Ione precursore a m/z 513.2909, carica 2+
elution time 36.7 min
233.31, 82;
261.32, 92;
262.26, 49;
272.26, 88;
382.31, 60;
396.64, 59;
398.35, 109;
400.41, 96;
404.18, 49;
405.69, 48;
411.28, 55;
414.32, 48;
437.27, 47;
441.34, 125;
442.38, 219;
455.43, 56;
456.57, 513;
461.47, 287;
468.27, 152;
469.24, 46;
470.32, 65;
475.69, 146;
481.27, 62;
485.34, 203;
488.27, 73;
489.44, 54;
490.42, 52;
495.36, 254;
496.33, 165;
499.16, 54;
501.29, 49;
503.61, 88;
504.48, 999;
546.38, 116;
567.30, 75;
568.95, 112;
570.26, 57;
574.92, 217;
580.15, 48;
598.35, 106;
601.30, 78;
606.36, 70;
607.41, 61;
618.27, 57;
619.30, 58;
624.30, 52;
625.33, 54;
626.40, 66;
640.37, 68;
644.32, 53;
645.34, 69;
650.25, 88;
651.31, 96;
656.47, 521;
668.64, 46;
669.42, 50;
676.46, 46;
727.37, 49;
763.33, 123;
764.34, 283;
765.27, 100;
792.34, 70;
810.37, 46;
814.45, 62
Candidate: QGLEGVGLPR (0.99)
Elemental formula: C44H76N14O14
Matched intensity: 28%
Protein match: Uncharacterized protein (CHLRE_06g301251v5, A0A2K3DQZ5)
Protein positions: 49-58
Species: Chlamydomonas reinhardtii
Precursor neutral mass: 1024.567 Da
Residues whose order the peaks leave open: Q1-E4, G7-L8, P9-R10
Matched peaks: 504.48 parent-H2O^2, 442.38 y4, 485.34 b5, 468.27 b5-NH3, 598.35 y6, 400.41 a4, 272.26 y2, 567.30 b6-NH3, 411.28 b4-NH3, 624.30 b7-NH3, 469.24 b5-NH3 isotope

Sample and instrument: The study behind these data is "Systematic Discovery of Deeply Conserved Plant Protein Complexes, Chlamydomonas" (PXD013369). The sample comes from Chlamydomonas reinhardtii. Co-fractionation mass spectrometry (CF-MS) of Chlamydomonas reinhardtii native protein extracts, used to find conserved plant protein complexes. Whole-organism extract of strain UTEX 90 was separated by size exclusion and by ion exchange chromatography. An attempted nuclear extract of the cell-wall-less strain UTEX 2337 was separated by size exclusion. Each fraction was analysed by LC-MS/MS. Proteins were subjected to digestion with trypsin. Tandem mass spectra were obtained by CID. Fragments were measured at unit resolution, so match them within 0.5 m/z.